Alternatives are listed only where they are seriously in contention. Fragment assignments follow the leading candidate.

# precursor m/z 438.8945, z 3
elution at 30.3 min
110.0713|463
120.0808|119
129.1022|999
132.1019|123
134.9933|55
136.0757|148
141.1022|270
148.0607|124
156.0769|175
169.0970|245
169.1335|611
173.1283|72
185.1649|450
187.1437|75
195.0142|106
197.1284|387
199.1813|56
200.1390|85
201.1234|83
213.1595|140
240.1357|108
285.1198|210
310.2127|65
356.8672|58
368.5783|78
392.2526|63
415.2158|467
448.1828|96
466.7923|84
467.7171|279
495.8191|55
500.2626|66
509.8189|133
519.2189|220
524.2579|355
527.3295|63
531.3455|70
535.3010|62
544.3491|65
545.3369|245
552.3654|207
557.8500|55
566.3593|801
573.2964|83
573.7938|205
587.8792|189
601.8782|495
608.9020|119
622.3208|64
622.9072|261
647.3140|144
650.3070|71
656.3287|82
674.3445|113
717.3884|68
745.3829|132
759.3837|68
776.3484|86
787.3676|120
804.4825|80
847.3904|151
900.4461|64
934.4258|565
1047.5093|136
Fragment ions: 110.0713 [imm(H)], 136.0757 [imm(Y)], 141.1022 [a2+], 148.0607 [y1+], 169.0970 [b2+], 285.1198 [y2+], 310.2127 [internal PVI], 415.2158 [y11+++], 448.1828 [y3+], 467.7171 [y8++], 500.2626 [internal KAYH], 519.2189 [y4+], 524.2579 [y9++], 573.7938 [y10++], 622.3208 [y11++], 647.3140 [y5+], 847.3904 [y7+], 934.4258 [y8+], 1047.5093 [y9+]
Proposed sequence: APVISAEKAYHE, secure
Modified residues: none
Chemical formula: C59H91N15O19
Matched intensity: 36%
Bond coverage: 10 of 11
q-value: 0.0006
Observed mass: 1313.662 Da

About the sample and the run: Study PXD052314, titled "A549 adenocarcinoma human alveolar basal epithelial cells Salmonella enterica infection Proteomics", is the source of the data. The study's record names Escherichia coli and Homo sapiens. Conditions of this sample: strain: A549; material: cells. No protease digestion was performed before the peptides were measured. The spectra come from Orbitrap Exploris 480, and fragmentation was by HCD.